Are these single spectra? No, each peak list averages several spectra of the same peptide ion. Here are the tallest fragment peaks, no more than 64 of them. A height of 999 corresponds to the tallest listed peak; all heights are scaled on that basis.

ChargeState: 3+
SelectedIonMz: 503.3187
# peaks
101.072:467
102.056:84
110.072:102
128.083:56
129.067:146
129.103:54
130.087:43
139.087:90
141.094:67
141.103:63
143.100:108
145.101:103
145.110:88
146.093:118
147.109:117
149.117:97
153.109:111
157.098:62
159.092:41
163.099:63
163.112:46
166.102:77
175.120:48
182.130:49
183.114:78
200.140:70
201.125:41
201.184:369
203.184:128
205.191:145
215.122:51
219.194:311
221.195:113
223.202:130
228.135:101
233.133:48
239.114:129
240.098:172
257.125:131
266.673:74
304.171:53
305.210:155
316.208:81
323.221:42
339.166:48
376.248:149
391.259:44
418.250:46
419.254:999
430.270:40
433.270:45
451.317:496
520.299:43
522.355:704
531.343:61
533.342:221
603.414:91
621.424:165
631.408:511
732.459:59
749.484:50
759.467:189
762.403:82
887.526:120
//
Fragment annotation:
451.317  y1 +K(itraq8)
522.355  y2 +A
621.424  y3 +V
749.484  y4 +Q
419.254  b1 +(itraq8)-N
631.408  b3 +LV
759.467  b4 +Q
887.526  b5 +Q
732.459  y4-NH3
391.259  a1
603.414  a3
101.072  imm(Q)
305.210  whole tag
What it could be:
1. (itraq8)-NLVQQVAK(itraq8), 99%
Formula: C53[13C]14H118N18[15N]2O18
Theoretical neutral mass: 1506.9343 Da
Cleavages seen: 6 of 7
Species: Escherichia coli
Order taken from the database: L2-V3

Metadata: The sample comes from Escherichia coli. The data were collected using HCD fragmentation.